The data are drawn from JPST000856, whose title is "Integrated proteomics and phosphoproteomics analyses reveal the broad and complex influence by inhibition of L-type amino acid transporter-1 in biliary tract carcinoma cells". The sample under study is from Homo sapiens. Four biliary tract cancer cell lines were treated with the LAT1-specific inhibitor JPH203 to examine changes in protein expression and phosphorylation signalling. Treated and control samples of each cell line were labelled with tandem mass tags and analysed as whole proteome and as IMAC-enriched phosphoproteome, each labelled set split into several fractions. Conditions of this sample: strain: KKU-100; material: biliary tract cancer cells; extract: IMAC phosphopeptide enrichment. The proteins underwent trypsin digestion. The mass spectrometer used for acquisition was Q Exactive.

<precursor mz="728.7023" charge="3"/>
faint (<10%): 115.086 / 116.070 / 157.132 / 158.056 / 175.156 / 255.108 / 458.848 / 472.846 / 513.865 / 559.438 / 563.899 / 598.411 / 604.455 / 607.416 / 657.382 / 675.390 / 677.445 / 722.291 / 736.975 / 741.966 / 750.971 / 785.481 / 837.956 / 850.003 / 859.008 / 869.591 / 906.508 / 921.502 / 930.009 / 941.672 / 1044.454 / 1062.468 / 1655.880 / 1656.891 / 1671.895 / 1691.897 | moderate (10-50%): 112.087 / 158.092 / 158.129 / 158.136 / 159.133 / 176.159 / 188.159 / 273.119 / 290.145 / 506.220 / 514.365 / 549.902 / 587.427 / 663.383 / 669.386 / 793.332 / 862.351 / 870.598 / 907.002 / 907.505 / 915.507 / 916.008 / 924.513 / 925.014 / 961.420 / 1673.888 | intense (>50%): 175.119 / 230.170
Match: [+229.1629]-K[+229.1629]K[+229.1629]T[+79.9663]VS[+79.9663]ASESEDR (confidence 98%)
Modified residues: a TMT 6/10/11-plex tag on the N-terminus, a TMT 6/10/11-plex tag on K1, a TMT 6/10/11-plex tag on K2, phosphorylation on T3 and phosphorylation on S5; Monoisotopic mass: 2183.0845 Da; Error: +0.3 ppm; Bonds covered: 7 of 11; Organism: Homo sapiens
Ion assignments: 112.087 [imm R-NH3]; 158.092 [y1-NH3]; 175.119 [y1]; 230.170 [whole tag]; 273.119 [y2-NH3]; 290.145 [y2]; 472.846 [b2++]; 506.220 [y4]; 514.365 [b3-H3PO4++]; 563.899 [b4-H3PO4++]; 587.427 [b1]; 722.291 [y6]; 793.332 [y7]; 862.351 [y8-H3PO4]; 961.420 [y9-H3PO4]